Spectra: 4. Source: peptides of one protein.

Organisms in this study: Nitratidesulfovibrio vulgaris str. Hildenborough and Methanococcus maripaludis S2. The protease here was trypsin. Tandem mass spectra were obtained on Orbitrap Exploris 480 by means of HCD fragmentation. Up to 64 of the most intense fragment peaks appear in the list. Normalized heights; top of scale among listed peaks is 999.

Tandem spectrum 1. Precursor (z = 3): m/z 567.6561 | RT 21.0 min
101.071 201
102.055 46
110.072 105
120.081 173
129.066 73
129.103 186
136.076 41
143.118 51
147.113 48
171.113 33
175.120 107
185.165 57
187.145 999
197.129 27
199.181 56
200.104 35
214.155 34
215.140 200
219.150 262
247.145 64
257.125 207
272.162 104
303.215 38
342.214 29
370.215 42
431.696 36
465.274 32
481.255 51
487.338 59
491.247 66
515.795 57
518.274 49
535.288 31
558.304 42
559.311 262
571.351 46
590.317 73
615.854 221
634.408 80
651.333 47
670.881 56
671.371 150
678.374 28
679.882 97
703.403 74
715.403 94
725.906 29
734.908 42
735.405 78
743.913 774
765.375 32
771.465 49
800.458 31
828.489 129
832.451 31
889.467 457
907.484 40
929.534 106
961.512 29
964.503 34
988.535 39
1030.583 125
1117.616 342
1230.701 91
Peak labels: 175.120 = y1, 303.215 = y2, 487.338 = y4, 634.408 = y5, 771.465 = y6, 828.489 = y7, 929.534 = y8, 465.274 = y8++, 1030.583 = y9, 515.795 = y9++, 1117.616 = y10, 559.311 = y10++, 1230.701 = y11, 615.854 = y11++, 679.882 = y12++, 715.403 = y13++, 743.913 = y14++, 800.458 = y15++, 215.140 = b2, 272.162 = b3, 671.371 = b7, 670.881 = y12-H2O++, 734.908 = y14-H2O++, 735.405 = y14-NH3++, 197.129 = b2-H2O, 187.145 = a2, 129.066 = int GA, 143.118 = int LG-CO, 171.113 = int LG, 200.104 = int AQ, 257.125 = int GAQ, 101.071 = imm. Q, 110.072 = imm. H, 120.081 = imm. F
Best candidate: TLGAQISTTGHFAIKR
Estimated confidence: firm, 99%

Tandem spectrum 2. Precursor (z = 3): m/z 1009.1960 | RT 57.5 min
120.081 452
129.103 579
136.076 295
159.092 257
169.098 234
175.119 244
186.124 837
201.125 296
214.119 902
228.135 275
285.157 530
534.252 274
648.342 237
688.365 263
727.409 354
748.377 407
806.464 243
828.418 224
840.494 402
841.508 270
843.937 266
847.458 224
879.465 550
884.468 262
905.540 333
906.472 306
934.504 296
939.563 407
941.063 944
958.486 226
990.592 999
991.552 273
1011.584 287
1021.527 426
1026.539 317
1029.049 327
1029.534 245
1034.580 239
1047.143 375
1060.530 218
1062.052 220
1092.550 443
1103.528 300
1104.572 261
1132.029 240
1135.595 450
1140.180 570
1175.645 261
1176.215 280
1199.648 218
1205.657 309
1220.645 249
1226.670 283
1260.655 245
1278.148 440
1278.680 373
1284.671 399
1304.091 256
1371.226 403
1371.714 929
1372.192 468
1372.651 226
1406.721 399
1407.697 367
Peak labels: 175.119 = y1, 534.252 = y4, 748.377 = y6, 847.458 = y7, 1021.527 = y9, 1092.550 = y10, 1205.657 = y11, 1026.539 = y20++, 1062.052 = y21++, 1135.595 = y22++, 1220.645 = y24++, 1278.148 = y25++, 1406.721 = y27++, 214.119 = b2, 285.157 = b3, 958.486 = b19-H2O++, 186.124 = a2, 120.081 = imm. F, 136.076 = imm. Y, 159.092 = imm. W
Best candidate: NVAWDGIFAGLAAGKYDAIASSVTITEER
Estimated confidence: good, 90%

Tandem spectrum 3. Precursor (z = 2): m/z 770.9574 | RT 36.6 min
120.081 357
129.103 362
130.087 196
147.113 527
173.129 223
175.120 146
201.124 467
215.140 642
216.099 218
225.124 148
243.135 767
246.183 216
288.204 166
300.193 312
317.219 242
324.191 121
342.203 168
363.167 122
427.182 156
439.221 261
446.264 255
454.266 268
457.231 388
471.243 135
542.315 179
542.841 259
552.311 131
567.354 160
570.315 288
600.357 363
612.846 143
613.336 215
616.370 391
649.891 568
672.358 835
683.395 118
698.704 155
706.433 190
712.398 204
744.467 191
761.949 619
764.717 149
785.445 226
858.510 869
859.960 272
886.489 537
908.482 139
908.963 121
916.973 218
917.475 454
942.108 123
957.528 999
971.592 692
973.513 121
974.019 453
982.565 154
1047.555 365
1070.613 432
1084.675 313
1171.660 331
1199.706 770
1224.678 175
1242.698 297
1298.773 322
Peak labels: 147.113 = y1, 246.183 = y2, 317.219 = y3, 446.264 = y4, 616.370 = y6, 744.467 = y7, 858.510 = y8, 971.592 = y9, 1084.675 = y10, 542.841 = y10++, 1199.706 = y11, 600.357 = y11++, 1298.773 = y12, 649.891 = y12++, 706.433 = y13++, 243.135 = b2, 342.203 = b3, 457.231 = b4, 570.315 = b5, 683.395 = b6, 982.565 = b9, 1224.678 = b11, 612.846 = b11++, 129.103 = y1-H2O, 130.087 = y1-NH3, 300.193 = y3-NH3, 542.315 = y5-NH3, 225.124 = b2-H2O, 324.191 = b3-H2O, 439.221 = b4-H2O, 552.311 = b5-H2O, 454.266 = b8-H2O++, 215.140 = a2, 761.949 = precursor-H2O++
Best candidate: ELVDLINKGIEAVK
Estimated confidence: firm, 99%

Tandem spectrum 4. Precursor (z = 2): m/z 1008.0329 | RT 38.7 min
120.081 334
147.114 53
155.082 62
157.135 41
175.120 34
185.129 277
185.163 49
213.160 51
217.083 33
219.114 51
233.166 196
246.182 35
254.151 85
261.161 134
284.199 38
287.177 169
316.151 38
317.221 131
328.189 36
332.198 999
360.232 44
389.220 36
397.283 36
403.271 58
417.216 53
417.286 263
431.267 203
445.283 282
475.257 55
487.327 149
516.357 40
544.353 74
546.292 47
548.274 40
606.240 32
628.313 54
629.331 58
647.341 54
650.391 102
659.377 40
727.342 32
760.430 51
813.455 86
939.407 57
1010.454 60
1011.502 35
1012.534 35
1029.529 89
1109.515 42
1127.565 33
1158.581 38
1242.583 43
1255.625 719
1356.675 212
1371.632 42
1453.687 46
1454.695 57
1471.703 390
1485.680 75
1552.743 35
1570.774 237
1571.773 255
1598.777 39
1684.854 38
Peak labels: 147.114 = y1, 246.182 = y2, 317.221 = y3, 487.327 = y5, 650.391 = y6, 813.455 = y7, 1029.529 = y9, 1158.581 = y10, 1255.625 = y11, 628.313 = y11++, 1356.675 = y12, 1471.703 = y13, 1570.774 = y14, 185.129 = b2, 332.198 = b3, 445.283 = b4, 544.353 = b5, 659.377 = b6, 760.430 = b7, 1453.687 = y13-H2O, 157.135 = a2, 417.286 = a4, 516.357 = a5, 213.160 = int IV, 217.083 = int DT, 219.114 = int AF, 233.166 = int FI-CO, 261.161 = int FI, 284.199 = int IAV, 316.151 = int VDT, 328.189 = int IVD, 360.232 = int FIV, 431.267 = int AFIV, 475.257 = int FIVD, 606.240 = int PESEY, 120.081 = imm. F, 1454.695 = y13-H2O isotope, 1571.773 = y14 isotope
Best candidate: IAFIVDTPESEYYGIAVK
Estimated confidence: firm, 99%

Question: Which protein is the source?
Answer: Amino acid ABC transporter, periplasmic amino acid-binding protein (DVU_1238, Q72CP5, Nitratidesulfovibrio vulgaris).

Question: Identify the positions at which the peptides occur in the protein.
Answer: NVAWDGIFAGLAAGKYDAIASSVTITEER (68-96), TLGAQISTTGHFAIKR (131-146), IAFIVDTPESEYYGIAVK (196-213), ELVDLINKGIEAVK (218-231).

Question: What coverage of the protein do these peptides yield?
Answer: 31% (77 of 246 residues).